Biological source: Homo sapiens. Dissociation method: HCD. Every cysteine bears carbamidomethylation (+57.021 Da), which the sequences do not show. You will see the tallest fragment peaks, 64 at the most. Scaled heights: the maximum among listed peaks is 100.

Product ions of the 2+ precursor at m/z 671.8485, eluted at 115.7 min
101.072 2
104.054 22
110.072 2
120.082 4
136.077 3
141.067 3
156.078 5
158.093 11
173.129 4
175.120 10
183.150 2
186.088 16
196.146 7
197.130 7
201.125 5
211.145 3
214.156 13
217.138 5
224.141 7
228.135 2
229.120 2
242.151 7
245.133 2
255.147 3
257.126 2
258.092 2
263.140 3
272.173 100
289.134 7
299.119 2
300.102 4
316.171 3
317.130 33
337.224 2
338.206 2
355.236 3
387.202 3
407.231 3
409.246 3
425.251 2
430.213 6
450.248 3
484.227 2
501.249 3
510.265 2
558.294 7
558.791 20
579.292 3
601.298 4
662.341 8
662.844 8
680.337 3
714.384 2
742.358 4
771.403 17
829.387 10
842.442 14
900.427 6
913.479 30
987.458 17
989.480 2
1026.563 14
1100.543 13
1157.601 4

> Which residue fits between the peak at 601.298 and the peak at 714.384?
Gap 113.086: leucine or isoleucine (L/I), residue mass 113.084.

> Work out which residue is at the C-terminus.
Arginine, i.e. R.

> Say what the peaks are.
mz,ion
104.054,imm(M)
158.093,a2
175.120,y1
186.088,b2
217.138,internal MI-CO
242.151,internal AGL
245.133,internal MI
255.147,y2-NH3
272.173,y2
289.134,a3
299.119,b3-H2O
300.102,b3-NH3
316.171,internal AMI
317.130,b3
387.202,y3
430.213,b4
484.227,b5-NH3
501.249,b5
601.298,y5
662.844,precursor-H2O++
714.384,y6
771.403,y7
842.442,y8
913.479,y9
1026.563,y10
1157.601,y11

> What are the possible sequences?
NAMIAAGLVDDPR
Certainty: 99%

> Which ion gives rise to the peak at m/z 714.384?
The ion y6 accounts for m/z 714.384: the last 6 residues (LVDDPR), charge 1+.